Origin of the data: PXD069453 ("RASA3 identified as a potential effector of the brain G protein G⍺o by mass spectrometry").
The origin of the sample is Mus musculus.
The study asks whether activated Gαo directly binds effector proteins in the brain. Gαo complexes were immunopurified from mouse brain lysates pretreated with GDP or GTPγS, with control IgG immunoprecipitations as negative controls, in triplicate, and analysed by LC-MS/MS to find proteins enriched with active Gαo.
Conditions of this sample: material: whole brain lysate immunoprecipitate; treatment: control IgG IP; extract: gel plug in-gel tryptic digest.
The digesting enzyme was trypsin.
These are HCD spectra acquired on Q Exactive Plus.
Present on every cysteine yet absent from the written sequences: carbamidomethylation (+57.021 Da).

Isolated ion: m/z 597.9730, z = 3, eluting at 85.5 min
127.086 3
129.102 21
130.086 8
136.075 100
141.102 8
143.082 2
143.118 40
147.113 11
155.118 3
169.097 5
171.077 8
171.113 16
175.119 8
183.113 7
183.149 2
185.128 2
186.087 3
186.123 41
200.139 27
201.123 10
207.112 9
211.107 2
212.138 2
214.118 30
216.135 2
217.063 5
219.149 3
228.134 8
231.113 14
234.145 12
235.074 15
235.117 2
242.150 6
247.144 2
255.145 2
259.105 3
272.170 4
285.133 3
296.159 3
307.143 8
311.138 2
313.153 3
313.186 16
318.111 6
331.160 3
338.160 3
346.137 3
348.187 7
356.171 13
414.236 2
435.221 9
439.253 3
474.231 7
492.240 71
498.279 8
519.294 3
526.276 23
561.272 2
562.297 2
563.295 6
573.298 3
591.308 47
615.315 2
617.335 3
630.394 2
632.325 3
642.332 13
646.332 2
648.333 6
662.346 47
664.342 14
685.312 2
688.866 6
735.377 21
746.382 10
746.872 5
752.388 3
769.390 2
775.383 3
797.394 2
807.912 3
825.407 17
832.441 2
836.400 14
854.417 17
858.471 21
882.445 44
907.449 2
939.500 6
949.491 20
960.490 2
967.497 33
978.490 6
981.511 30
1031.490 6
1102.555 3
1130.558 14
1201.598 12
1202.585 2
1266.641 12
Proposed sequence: AVAFHPSGSLYAVGSNSK (secure, 99%)
Molecular formula: C80H122N22O25
Theoretical neutral mass: 1790.8951 Da
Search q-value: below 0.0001
Protein match: WD repeat-containing protein 47 (Wdr47, Q8CGF6)
Location: 612-629
Taxon: Mus musculus
Neutral mass: 1790.897 Da
Peaks accounted for: 147.113 (y1 +K), 234.145 (y2 +S), 348.187 (y3 +N), 435.221 (y4 +S), 492.240 (y5 +G), 591.308 (y6 +V), 296.159 (y6++), 662.346 (y7 +A), 825.407 (y8 +Y), 1266.641 (y13), 171.113 (b2 +AV), 242.150 (b3 +A), 526.276 (b5 +FH), 854.417 (b9), 967.497 (b10 +L), 1130.558 (b11 +Y), 1201.598 (b12 +A), 129.102 (y1-H2O), 130.086 (y1-NH3), 216.135 (y2-H2O), 331.160 (y3-NH3), 474.231 (y5-H2O), 573.298 (y6-H2O), 836.400 (b9-H2O), 949.491 (b10-H2O), 143.118 (a2), 498.279 (a5), 939.500 (a10), 183.113 (int SL-H2O), 201.123 (int SL), 228.134 (int AVG), 235.117 (int HP), 259.105 (int GSN), 285.133 (int FH), 346.137 (int GSNS), 356.171 (int AFH), 136.075 (immonium Y)